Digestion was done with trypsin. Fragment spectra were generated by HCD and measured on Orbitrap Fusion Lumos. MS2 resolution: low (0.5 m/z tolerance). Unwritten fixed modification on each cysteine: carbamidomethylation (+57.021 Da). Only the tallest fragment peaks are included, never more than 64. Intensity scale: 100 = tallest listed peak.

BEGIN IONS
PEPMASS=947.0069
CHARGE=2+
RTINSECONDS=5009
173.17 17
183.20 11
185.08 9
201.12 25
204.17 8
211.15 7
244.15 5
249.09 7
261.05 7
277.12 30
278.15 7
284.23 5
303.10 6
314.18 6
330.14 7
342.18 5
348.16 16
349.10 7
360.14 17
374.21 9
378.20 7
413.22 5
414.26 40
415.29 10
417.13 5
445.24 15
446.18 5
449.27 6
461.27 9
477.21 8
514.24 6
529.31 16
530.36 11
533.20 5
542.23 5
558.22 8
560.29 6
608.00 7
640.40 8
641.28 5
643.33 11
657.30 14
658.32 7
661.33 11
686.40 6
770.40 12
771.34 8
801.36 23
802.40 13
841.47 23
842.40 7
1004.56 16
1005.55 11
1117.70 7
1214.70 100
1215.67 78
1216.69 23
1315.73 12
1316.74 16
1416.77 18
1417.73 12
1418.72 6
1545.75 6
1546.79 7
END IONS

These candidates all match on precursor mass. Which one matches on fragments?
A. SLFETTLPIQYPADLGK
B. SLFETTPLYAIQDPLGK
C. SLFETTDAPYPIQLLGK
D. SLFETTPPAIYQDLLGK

Option B.

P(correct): 0.99
Peak labels:
y11 1214.70
y11 M+1 1215.67
y4 414.26
b2 201.12
y8 841.47
y13 1416.77
a2 173.17
y5 529.31
y9 1004.56
b3 348.16
y6 657.30
y7 770.40
y12 1315.73
y13 M+1 1417.73
y9 M+1 1005.55
b6-H2O 661.33
b2-H2O 183.20
y4 M+1 415.29
y2 204.17
y6-NH3 640.40
b4 477.21
y11²⁺ 608.00
y8 M+1 842.40
b3-H2O 330.14
y14 M+1 1546.79
y10 1117.70
y14 1545.75
b5-H2O 560.29
a4 449.27